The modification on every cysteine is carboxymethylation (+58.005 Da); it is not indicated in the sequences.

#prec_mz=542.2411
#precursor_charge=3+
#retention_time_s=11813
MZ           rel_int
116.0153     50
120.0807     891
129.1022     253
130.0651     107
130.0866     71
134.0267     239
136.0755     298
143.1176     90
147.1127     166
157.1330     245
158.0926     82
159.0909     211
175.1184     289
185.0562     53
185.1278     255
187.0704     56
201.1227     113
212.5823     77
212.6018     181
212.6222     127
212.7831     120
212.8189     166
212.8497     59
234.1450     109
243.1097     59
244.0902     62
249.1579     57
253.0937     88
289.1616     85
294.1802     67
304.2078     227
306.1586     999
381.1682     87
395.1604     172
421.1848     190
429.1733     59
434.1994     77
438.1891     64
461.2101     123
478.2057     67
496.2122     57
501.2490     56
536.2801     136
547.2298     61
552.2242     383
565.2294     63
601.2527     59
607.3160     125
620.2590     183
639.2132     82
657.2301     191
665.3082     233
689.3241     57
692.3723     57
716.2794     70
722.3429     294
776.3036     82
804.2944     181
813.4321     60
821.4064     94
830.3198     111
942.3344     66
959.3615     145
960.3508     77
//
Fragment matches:
y1 147.1127
y2 294.1802
y5 536.2801
y6 607.3160
y7 722.3429
y8 821.4064
b2 253.0937
b5 496.2122
b6 657.2301
b7 804.2944
y1-H2O 129.1022
y1-NH3 130.0866
b5-H2O 478.2057
b6-H2O 639.2132
a7 776.3036
AGN internal 243.1097
DAG internal 244.0902
immonium F 120.0807
Ranked matches: {"HDAATCFVDAGNAFK": "almost certain, 99%"}
Formula: C70H101N19O24S
Calculated monoisotopic mass: 1623.6988 Da
Mass error: +1.7 ppm
Share of listed intensity explained: 31%
Backbone bonds with an ion: 9 of 14
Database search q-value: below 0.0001
Precursor neutral mass: 1623.701 Da
Order not fixed by the main ion series: H1-D2, A3-T5, G11-A13

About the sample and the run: Organisms in this study: Callithrix jacchus and Mus musculus. Sample conditions: health: normal; time: adult; extract: postsynaptic density fraction. Enzyme used for proteolysis: trypsin. Run on Q Exactive HF-X, fragmented with HCD.